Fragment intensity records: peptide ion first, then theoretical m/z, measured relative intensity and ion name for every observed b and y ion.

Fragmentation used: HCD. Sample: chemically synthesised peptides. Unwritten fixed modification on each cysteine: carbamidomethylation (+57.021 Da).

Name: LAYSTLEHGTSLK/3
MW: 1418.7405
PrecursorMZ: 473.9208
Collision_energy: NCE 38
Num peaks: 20
147.113 670 y_1+
185.128 602 b_2+
260.197 200 y_2+
321.682 209 y_6++
347.229 176 y_3+
348.192 21 b_3+
386.203 138 y_7++
435.224 19 b_4+
442.745 189 y_8++
448.277 182 y_4+
493.269 219 y_9++
505.298 849 y_5+
536.785 272 y_10++
618.317 68 y_11++
642.357 999 y_6+
653.836 26 y_12++
771.400 606 y_7+
884.484 367 y_8+
985.531 272 y_9+
1072.563 410 y_10+

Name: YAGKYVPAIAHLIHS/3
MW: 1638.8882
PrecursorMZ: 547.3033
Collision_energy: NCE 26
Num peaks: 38
106.050 74 y_1+
235.108 392 b_2+
235.142 112 y_4++
243.109 342 y_2+
292.129 84 b_3+
303.672 418 y_5++
339.190 457 y_6++
341.682 32 b_6++
356.193 204 y_3+
390.208 182 b_7++
395.732 260 y_7++
420.224 133 b_4+
425.727 211 b_8++
469.277 986 y_4+
479.777 999 y_9++
482.269 155 b_9++
517.787 87 b_10++
529.311 179 y_10++
583.287 81 b_5+
586.317 305 b_11++
606.336 548 y_5+
610.843 324 y_11++
642.859 386 b_12++
674.890 62 y_12++
677.373 549 y_6+
682.356 300 b_6+
699.401 491 b_13++
703.401 460 y_13++
738.920 134 y_14++
767.930 68 b_14++
790.457 118 y_7+
850.446 551 b_8+
861.494 82 y_8+
958.547 283 y_9+
963.530 124 b_9+
1034.567 125 b_10+
1057.615 23 y_10+
1220.679 15 y_11+

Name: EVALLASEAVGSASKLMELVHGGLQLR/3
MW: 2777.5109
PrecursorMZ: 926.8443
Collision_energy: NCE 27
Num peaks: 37
175.119 133 y_1+
229.118 154 b_2+
288.203 43 y_2+
300.155 403 b_3+
390.727 93 y_7++
413.239 401 b_4+
440.262 30 y_8++
496.804 27 y_9++
526.324 217 b_5+
586.367 46 y_5+
597.361 168 b_6+
643.389 247 y_6+
684.393 110 b_7+
747.435 44 y_13++
763.925 30 b_16++
780.448 335 y_7+
790.951 47 y_14++
813.435 72 b_8+
869.985 169 y_16++
879.516 100 y_8+
884.472 93 b_9+
893.966 69 b_18++
898.496 539 y_17++
948.030 298 y_18++
950.508 67 b_19++
983.541 441 b_10+
983.549 441 y_19++
1048.070 205 y_20++
1068.572 122 b_21++
1091.586 538 y_21++
1097.083 65 b_22++
1127.105 826 y_22++
1127.594 999 b_12+
1183.647 515 y_23++
1240.189 99 y_24++
1252.683 77 y_11+
1275.707 115 y_25++

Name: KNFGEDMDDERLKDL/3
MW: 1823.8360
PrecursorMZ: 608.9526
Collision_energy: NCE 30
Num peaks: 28
132.102 516 y_1+
243.145 167 b_2+
247.129 822 y_2+
346.156 55 b_6++
375.224 163 y_3+
387.229 999 y_6++
390.214 148 b_3+
444.743 300 y_7++
502.256 158 y_8++
567.777 377 y_9++
576.278 146 b_5+
625.290 201 y_10++
644.409 122 y_5+
669.275 213 b_11++
691.305 569 b_6+
718.322 705 y_12++
773.452 231 y_6+
789.865 614 b_13++
791.856 846 y_13++
847.378 204 b_14++
848.878 923 y_14++
888.479 325 y_7+
937.372 164 b_8+
1003.505 340 y_8+
1052.399 299 b_9+
1134.546 119 y_9+
1249.573 177 y_10+
1435.637 208 y_12+

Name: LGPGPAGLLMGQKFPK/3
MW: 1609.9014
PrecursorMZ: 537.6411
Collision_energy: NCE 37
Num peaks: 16
147.113 662 y_1+
171.113 261 b_2+
244.166 999 y_2+
268.166 87 b_3+
325.187 111 b_4+
391.234 232 y_3+
493.277 486 b_6+
519.329 136 y_4+
595.342 150 y_11++
643.868 267 y_12++
672.379 284 y_13++
704.409 462 y_6+
835.449 350 y_7+
948.534 264 y_8+
1118.639 128 y_10+
1189.676 101 y_11+

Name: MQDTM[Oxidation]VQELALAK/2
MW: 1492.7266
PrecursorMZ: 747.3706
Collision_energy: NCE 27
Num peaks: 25
147.113 119 y_1+
218.150 259 y_2+
260.106 579 b_2+
331.234 179 y_3+
375.133 262 b_3+
402.271 216 y_4+
476.181 82 b_4+
515.355 144 y_5+
560.308 41 y_10++
623.216 89 b_5+
644.398 202 y_6+
681.850 150 y_12++
722.285 72 b_6+
772.456 391 y_7+
850.343 19 b_7+
871.525 399 y_8+
979.386 18 b_8+
1018.560 262 y_9+
1092.470 22 b_9+
1119.608 288 y_10+
1163.507 58 b_10+
1234.635 999 y_11+
1276.591 42 b_11+
1347.628 21 b_12+
1362.693 45 y_12+

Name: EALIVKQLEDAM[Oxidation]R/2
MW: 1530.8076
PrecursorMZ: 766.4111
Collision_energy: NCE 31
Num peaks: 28
175.119 91 y_1+
201.087 409 b_2+
314.171 999 b_3+
322.154 15 y_2+
393.191 249 y_3+
427.255 441 b_4+
439.705 7 y_7++
503.753 173 y_8++
508.218 119 y_4+
526.324 130 b_5+
553.287 162 y_9++
570.319 5 b_10++
609.829 131 y_10++
637.261 154 y_5+
654.419 18 b_6+
666.371 121 y_11++
701.890 71 y_12++
750.345 230 y_6+
782.477 95 b_7+
878.404 416 y_7+
895.561 40 b_8+
1006.499 531 y_8+
1024.604 39 b_9+
1105.567 440 y_9+
1139.631 61 b_10+
1210.668 6 b_11+
1218.651 95 y_10+
1331.735 11 y_11+